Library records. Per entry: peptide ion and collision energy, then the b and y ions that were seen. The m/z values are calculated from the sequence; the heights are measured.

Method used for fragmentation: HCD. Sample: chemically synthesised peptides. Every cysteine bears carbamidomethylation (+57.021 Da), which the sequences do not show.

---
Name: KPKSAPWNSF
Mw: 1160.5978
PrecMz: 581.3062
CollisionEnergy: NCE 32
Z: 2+
mass_to_charge: [166.086, 226.155, 253.118, 305.190, 354.250, 367.161, 398.229, 455.251, 498.767, 512.319, 609.372, 650.293, 721.330, 795.451, 909.494, 936.457, 996.526, 1033.510]
rel: [77.88, 45.34, 100.00, 9.88, 9.98, 9.83, 7.40, 34.55, 39.84, 52.44, 10.02, 41.63, 6.77, 64.70, 58.40, 9.40, 14.83, 31.20]
ann: ["y1", "b2", "y2", "b6++", "b3", "y3", "b7++", "b8++", "b9++", "b5", "b6", "y5", "y6", "b7", "b8", "y8", "b9", "y9"]

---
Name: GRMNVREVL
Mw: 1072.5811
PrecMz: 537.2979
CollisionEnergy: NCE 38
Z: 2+
mass_to_charge: [132.102, 214.130, 231.170, 279.644, 345.170, 357.695, 422.216, 430.737, 459.213, 471.751, 508.787, 516.314, 558.282, 615.382, 729.425, 860.466]
rel: [38.96, 28.15, 16.92, 3.20, 9.72, 58.45, 67.58, 3.03, 36.13, 12.93, 8.06, 22.18, 39.45, 24.34, 57.81, 100.00]
ann: ["y1", "b2", "y2", "b5++", "b3", "b6++", "b7++", "y7++", "b4", "b8++", "y8++", "y4", "b5", "y5", "y6", "y7"]

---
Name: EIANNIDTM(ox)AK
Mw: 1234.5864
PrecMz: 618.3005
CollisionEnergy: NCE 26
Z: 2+
mass_to_charge: [147.113, 218.150, 243.134, 314.171, 365.185, 404.697, 428.214, 461.719, 466.233, 497.237, 542.257, 553.779, 581.260, 655.341, 694.344, 770.368, 808.387, 922.430, 993.467, 1018.451, 1089.488, 1106.551]
rel: [7.93, 12.20, 42.14, 9.50, 17.72, 2.66, 3.74, 9.34, 27.66, 21.75, 6.42, 4.95, 100.00, 3.45, 45.90, 0.78, 42.72, 39.28, 82.52, 0.43, 0.58, 0.55]
ann: ["y1", "y2", "b2", "b3", "y3", "y7++", "b4", "y8++", "y4", "y9++", "b5", "y10++", "y5", "b6", "y6", "b7", "y7", "y8", "y9", "b9", "b10", "y10"]

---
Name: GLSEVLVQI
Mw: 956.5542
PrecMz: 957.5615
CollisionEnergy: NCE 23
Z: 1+
mass_to_charge: [260.160, 359.229, 387.187, 472.313, 486.256, 599.340, 698.408, 826.467]
rel: [6.94, 5.34, 3.96, 11.17, 24.65, 61.04, 100.00, 35.79]
ann: ["y2", "y3", "b4", "y4", "b5", "b6", "b7", "b8"]

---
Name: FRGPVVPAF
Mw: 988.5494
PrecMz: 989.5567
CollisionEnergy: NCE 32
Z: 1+
mass_to_charge: [166.086, 237.123, 304.177, 334.176, 361.198, 433.245, 557.319, 656.388, 686.387, 824.478, 842.488]
rel: [2.17, 2.61, 26.71, 42.21, 10.63, 9.39, 9.38, 30.96, 4.37, 13.88, 100.00]
ann: ["y1", "y2", "b2", "y3", "b3", "y4", "b5", "b6", "y7", "b8", "y8"]

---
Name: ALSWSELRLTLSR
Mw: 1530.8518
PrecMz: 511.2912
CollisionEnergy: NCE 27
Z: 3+
mass_to_charge: [175.119, 185.128, 262.151, 272.160, 373.238, 375.235, 429.780, 476.283, 494.301, 537.817, 589.367, 630.857, 674.373, 679.377, 730.915]
rel: [0.74, 8.28, 0.14, 1.72, 0.13, 0.20, 3.33, 0.18, 1.82, 16.81, 0.44, 17.25, 100.00, 1.61, 2.73]
ann: ["y1", "b2", "y2", "b3", "y6++", "y3", "y7++", "y4", "y8++", "y9++", "y5", "y10++", "y11++", "b12++", "y12++"]